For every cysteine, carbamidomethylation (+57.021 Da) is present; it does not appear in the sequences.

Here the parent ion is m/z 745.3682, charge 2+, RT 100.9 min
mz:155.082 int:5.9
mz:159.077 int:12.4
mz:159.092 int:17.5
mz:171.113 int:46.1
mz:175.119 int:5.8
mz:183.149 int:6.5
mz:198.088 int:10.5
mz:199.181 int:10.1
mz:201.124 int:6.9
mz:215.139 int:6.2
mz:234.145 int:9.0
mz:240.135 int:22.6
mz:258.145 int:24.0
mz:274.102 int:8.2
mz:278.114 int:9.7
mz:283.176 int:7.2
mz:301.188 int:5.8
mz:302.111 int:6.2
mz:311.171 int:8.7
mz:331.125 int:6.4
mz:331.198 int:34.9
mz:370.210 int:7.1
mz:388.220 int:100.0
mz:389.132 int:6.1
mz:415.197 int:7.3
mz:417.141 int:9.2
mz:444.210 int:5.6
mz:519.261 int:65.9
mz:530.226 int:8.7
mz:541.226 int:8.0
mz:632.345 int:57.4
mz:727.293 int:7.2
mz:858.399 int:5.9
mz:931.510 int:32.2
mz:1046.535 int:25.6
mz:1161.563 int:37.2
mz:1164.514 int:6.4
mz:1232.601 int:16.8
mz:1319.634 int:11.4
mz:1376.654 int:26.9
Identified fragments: y2 = 234.145; y3 = 331.198; y4 = 388.220; y5 = 519.261; y6 = 632.345; y8 = 931.510; y9 = 1046.535; y10 = 1161.563; y11 = 1232.601; y12 = 1319.634; y13 = 1376.654; b2 = 171.113; b3 = 258.145; b5 = 444.210; b8 = 858.399; y4-H2O = 370.210; b3-H2O = 240.135; b4-H2O = 311.171; b6-H2O = 541.226; int GP = 155.082; int SA = 159.077; int SAD = 274.102; int GSAD = 331.125; int SADD = 389.132; int DWL = 415.197; int DDW = 417.141; int DDWL = 530.226; imm. W = 159.092
Match: LGSADDWLLMGPSK, very strong, 99%
Elemental formula: C66H104N16O21S
Calculated mass: 1488.7283 Da
Precursor error: -4.3 ppm
Backbone bonds with an ion: 11 of 13
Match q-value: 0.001
Measured neutral mass: 1488.722 Da
Peptide ends: one end was not made by the enzyme
Order taken from the database: W7-L8, S13-K14

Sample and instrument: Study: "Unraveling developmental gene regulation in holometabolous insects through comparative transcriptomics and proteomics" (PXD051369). The sample comes from Bombyx mori. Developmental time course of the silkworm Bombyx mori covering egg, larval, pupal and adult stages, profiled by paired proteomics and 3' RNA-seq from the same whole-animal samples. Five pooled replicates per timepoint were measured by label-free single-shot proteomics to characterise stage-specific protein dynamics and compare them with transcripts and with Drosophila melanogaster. Conditions of this sample: material: whole animal; time: egg, freshly laid (white); stage: egg. The digesting enzyme was trypsin. Recorded with HCD fragmentation (instrument: Orbitrap Exploris 480).